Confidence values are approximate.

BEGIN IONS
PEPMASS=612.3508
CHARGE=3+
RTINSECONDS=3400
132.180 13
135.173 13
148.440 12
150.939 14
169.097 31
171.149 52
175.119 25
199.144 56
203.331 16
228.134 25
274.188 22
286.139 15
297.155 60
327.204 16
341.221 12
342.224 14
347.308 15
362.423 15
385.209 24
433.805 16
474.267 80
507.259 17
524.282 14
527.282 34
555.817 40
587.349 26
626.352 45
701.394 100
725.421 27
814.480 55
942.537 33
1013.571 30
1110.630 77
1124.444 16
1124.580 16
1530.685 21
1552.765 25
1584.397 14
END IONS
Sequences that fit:
1. VVAN(deam)IAGVPAQINIAEVR 0.95
PTMs: deamidation on N4
Molecular formula: C81H139N23O25
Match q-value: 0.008
Measured neutral mass: 1834.031 Da
Annotation: 701.39 y6; 474.27 y4; 1110.63 y10; 297.16 int(PAQ); 199.14 b2; 814.48 y7; 171.15 a2; 626.35 b7; 555.82 y10++; 942.54 y8; 169.10 int(PA); 1013.57 y9; 725.42 b8; 587.35 y5; 175.12 y1; 228.13 int(IN); 385.21 b4; 274.19 y2; 286.14 int(VAN(deam)); 524.28 int(PAQIN); 341.22 int(INI)

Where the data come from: Enzyme: trypsin. Peptides were fragmented with HCD and the spectra were recorded on Orbitrap Fusion.